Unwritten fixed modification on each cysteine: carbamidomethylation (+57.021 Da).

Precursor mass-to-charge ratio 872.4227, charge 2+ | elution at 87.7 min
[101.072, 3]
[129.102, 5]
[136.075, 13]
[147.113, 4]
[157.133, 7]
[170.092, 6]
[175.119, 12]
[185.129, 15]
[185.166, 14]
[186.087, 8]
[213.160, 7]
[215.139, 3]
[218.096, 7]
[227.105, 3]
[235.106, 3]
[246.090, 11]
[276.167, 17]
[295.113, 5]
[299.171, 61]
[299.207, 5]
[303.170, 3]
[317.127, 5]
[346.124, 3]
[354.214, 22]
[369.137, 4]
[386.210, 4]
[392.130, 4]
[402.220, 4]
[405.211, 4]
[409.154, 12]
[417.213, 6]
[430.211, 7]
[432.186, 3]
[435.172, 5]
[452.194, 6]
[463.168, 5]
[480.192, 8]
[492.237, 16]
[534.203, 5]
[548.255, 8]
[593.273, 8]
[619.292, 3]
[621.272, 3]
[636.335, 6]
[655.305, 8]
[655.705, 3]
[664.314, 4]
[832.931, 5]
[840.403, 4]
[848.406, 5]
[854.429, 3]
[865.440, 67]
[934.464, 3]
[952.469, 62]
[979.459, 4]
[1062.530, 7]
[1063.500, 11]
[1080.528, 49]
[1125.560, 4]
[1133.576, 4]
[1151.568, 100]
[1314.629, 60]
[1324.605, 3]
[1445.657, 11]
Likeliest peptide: LANMYAQSPLYSETR
Assignment confidence: almost certain, 99%
Theoretical neutral mass: 1742.8298 Da; Precursor error: +0.6 ppm; Cleavages seen: 12 of 14; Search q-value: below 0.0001; Observed mass: 1742.831 Da
Fragment assignments:
[101.072, 3] (imm Q)
[129.102, 5] (?)
[136.075, 13] (imm Y)
[147.113, 4] (?)
[157.133, 7] (a2)
[170.092, 6] (?)
[175.119, 12] (y1)
[185.129, 15] (b2)
[185.166, 14] (?)
[186.087, 8] (int. AN)
[213.160, 7] (?)
[215.139, 3] (?)
[218.096, 7] (int. NM-CO)
[227.105, 3] (?)
[235.106, 3] (int. YA)
[246.090, 11] (int. NM)
[276.167, 17] (y2)
[295.113, 5] (int. MY)
[299.171, 61] (b3)
[299.207, 5] (?)
[303.170, 3] (?)
[317.127, 5] (int. ANM)
[346.124, 3] (?)
[354.214, 22] (?)
[369.137, 4] (?)
[386.210, 4] (?)
[392.130, 4] (?)
[402.220, 4] (a4)
[405.211, 4] (y3)
[409.154, 12] (int. NMY)
[417.213, 6] (?)
[430.211, 7] (b4)
[432.186, 3] (?)
[435.172, 5] (?)
[452.194, 6] (?)
[463.168, 5] (?)
[480.192, 8] (int. ANMY)
[492.237, 16] (y4)
[534.203, 5] (?)
[548.255, 8] (?)
[593.273, 8] (b5)
[619.292, 3] (?)
[621.272, 3] (?)
[636.335, 6] (?)
[655.305, 8] (y5)
[655.705, 3] (?)
[664.314, 4] (b6)
[832.931, 5] (?)
[840.403, 4] (?)
[848.406, 5] (y7-NH3)
[854.429, 3] (?)
[865.440, 67] (y7)
[934.464, 3] (y8-H2O)
[952.469, 62] (y8)
[979.459, 4] (?)
[1062.530, 7] (y9-H2O)
[1063.500, 11] (y9-NH3)
[1080.528, 49] (y9)
[1125.560, 4] (?)
[1133.576, 4] (?)
[1151.568, 100] (y10)
[1314.629, 60] (y11)
[1324.605, 3] (?)
[1445.657, 11] (y12)

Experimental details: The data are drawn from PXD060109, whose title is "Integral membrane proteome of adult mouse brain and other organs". The sample is from Mus musculus. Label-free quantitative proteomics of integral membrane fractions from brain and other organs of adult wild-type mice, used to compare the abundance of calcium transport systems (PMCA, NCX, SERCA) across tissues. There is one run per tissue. Recorded for this sample: genotype: wild type; material: spleen; extract: integral membrane fraction (carbonate-extracted); time: adult. Proteolysis was carried out with trypsin.